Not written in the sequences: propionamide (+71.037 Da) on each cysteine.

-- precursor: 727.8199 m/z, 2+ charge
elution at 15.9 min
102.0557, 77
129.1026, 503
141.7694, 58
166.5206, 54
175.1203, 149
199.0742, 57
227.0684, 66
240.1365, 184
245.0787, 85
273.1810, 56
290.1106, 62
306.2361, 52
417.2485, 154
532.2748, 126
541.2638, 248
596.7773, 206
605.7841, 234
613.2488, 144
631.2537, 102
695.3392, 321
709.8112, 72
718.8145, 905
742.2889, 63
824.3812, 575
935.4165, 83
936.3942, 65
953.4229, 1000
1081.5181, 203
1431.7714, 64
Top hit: DEEKEEYDLER [near certain]
Modifications: none
Elemental formula: C60H91N15O27
Theoretical neutral mass: 1453.6209 Da
Precursor mass error: +3.0 ppm
Matched intensity: 81%
Cleavages seen: 8 of 10
Source protein: Putative GTP cyclohydrolase 1 type 2, NIF3 family (SAMN02745219_01371, A0A1M6F5F7)
Precursor neutral mass: 1453.625 Da
Peaks accounted for: 953.4229 (y7), 718.8145 (parent-H2O²⁺), 824.3812 (y6), 695.3392 (y5), 541.2638 (y8²⁺), 605.7841 (y9²⁺), 596.7773 (y9-H2O²⁺), 1081.5181 (y8), 417.2485 (y3), 175.1203 (y1), 613.2488 (b5-H2O), 532.2748 (y4), 631.2537 (b5), 245.0787 (b2), 935.4165 (y7-H2O), 102.0557 (imm E), 227.0684 (b2-H2O), 936.3942 (y7-NH3), 742.2889 (b6-H2O)

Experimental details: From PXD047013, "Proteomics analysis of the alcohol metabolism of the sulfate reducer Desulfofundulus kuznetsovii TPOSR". Sample organism: Desulfofundulus sp. TPOSR. Sample conditions: strain: TPOSR (DSM 110707); genome: GCF_011393055.1; material: cells; treatment: lactate (20 mM) as electron donor; time: mid-exponential phase. Peptides were produced with trypsin as the protease. Instrument = Orbitrap Exploris 480; fragmentation = HCD.